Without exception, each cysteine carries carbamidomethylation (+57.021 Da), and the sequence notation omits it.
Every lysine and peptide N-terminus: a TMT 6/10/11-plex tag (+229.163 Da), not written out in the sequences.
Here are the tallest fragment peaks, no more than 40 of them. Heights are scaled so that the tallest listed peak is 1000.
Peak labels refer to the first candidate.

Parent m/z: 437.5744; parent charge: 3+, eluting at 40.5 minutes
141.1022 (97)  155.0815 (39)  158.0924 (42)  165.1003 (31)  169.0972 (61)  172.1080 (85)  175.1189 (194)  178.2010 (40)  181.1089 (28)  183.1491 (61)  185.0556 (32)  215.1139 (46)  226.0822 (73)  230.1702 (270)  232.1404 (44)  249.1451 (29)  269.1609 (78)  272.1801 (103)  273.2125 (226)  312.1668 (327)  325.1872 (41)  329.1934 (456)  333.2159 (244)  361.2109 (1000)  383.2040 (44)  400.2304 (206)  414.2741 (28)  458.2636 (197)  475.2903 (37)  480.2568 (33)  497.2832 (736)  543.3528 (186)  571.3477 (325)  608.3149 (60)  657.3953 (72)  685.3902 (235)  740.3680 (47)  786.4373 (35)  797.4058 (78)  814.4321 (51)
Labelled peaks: 175.1189 = y1; 232.1404 = y2; 329.1934 = y3; 165.1003 = y3^2; 400.2304 = y4; 497.2832 = y5; 249.1451 = y5^2; 740.3680 = y7; 361.2109 = b1; 458.2636 = b2; 571.3477 = b3; 685.3902 = b4; 814.4321 = b5; 158.0924 = y1-NH3; 215.1139 = y2-NH3; 312.1668 = y3-NH3; 383.2040 = y4-NH3; 480.2568 = y5-NH3; 608.3149 = y6-H2O; 797.4058 = b5-NH3; 333.2159 = a1; 543.3528 = a3; 657.3953 = a4; 786.4373 = a5; 141.1022 = int. PA-CO; 155.0815 = int. PG; 169.0972 = int. PA; 325.1872 = int. PIN; 230.1702 = cleaved tag
Candidate sequences:
- MPINEPAPGR (secure, 99%)
Modifications: only the fixed ones
Monoisotopic mass: 1309.7015 Da
Cleavages seen: 9 of 9
Protein: 4-hydroxyphenylpyruvate dioxygenase (Hpd, P49429)
Neutral mass: 1309.701 Da
Order not shown by the fragments: none

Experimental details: Sample: Mus musculus. Study of how liver-specific loss of the biotin ligase Hlcs, which removes all biotin-dependent carboxylation, changes the liver proteome. Livers of 24 h fasted Hlcs floxed mice injected with eGFP (control) or iCre virus were pooled in one TMT 10-plex set and fractionated into 24 fractions. enzyme=trypsin. MS instrument: Orbitrap Fusion Lumos | fragmentation: HCD.